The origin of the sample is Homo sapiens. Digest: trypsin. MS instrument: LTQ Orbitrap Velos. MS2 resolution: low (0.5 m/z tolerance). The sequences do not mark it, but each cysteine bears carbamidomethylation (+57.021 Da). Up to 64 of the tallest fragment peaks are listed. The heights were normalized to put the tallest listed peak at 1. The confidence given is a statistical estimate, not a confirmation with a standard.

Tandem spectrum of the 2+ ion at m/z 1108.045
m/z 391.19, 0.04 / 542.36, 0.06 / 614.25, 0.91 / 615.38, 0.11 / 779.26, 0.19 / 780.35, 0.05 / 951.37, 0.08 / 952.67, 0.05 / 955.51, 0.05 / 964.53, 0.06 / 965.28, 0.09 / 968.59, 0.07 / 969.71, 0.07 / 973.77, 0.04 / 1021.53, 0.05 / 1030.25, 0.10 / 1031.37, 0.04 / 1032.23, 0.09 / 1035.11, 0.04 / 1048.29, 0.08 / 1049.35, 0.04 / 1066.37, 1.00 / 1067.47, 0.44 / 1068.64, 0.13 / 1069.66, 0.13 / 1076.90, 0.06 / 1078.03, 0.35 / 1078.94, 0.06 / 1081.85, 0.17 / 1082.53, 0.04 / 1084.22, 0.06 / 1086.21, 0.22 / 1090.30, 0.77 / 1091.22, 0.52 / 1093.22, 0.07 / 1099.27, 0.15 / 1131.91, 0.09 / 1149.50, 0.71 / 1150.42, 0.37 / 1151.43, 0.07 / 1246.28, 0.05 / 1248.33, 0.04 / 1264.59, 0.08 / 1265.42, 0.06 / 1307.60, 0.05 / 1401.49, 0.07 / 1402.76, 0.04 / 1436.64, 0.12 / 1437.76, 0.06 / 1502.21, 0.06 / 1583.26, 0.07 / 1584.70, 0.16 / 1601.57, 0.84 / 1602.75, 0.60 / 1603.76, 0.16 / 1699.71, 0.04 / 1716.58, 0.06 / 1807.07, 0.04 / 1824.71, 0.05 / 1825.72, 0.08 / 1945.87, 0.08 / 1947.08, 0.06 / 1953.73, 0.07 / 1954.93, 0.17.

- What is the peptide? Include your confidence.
  LRGTADVTHDLQEMKEESR
Est. probability: 99%
Other candidates: none close

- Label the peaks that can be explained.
  b10: 1066.37
b6: 614.25
y13: 1601.57
y9: 1149.50
y13 13C: 1602.75
b10 13C: 1067.47
y9 13C: 1150.42
y6: 779.26
y13-NH3: 1584.70
precursor-H2O++: 1099.27
b13: 1436.64
b6 13C: 615.38
b9: 951.37
y10: 1264.59
b10-H2O: 1048.29
y17: 1945.87
y11: 1401.49
b17: 1953.73
y17-H2O++: 964.53
b13 13C: 1437.76
y14: 1716.58
y10 13C: 1265.42
b16: 1824.71
b12: 1307.60
y6 13C: 780.35
y3: 391.19
y14-NH3: 1699.71